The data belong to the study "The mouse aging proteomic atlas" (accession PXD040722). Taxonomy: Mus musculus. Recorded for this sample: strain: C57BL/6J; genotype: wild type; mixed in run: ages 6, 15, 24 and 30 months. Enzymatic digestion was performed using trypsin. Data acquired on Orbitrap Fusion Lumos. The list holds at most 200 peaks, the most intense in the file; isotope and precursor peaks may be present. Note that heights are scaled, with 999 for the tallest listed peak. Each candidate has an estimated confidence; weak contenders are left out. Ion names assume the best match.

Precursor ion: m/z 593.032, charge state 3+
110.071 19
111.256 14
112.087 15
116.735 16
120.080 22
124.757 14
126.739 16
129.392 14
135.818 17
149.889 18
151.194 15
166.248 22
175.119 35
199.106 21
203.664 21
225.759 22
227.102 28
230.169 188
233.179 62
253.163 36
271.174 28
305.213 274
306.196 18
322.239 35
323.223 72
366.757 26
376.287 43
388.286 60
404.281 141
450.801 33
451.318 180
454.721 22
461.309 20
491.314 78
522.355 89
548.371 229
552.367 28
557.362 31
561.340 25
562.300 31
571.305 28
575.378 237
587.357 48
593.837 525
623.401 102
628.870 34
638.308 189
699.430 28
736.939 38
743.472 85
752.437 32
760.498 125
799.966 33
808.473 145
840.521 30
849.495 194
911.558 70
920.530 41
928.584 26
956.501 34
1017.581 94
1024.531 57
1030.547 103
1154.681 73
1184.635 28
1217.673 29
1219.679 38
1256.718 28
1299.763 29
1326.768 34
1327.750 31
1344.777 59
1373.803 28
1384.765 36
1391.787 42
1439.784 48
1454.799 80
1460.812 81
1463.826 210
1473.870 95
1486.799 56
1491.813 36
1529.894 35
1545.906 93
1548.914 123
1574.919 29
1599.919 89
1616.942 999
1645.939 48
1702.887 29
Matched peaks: 112.087 is Imm-R-NH3, 305.213 is cleaved tag, 376.287 is a1, 404.281 is b1, 451.318 is y1, 491.314 is b2, 522.355 is y2, 623.401 is y3, 743.472 is b4-NH3, 752.437 is y4, 760.498 is b4, 840.521 is b5-NH3, 849.495 is y5, 911.558 is b6-NH3, 920.530 is y6, 928.584 is b6, 1017.581 is y7, 1154.681 is b8, 1326.768 is b10, 1373.803 is y10
Suggested sequence: [+304.2071]-VSIRPAPETAK[+304.2071] - 99%
Formula: C67[13C]14H139N17[15N]4O22 | Explained intensity: 25% | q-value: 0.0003 | From protein: Complement C3 (C3, P01027) | Protein positions: 1365-1375 | Species: Mus musculus | Measured neutral mass: 1776.074 Da | Order not fixed by the main ion series: I3-R4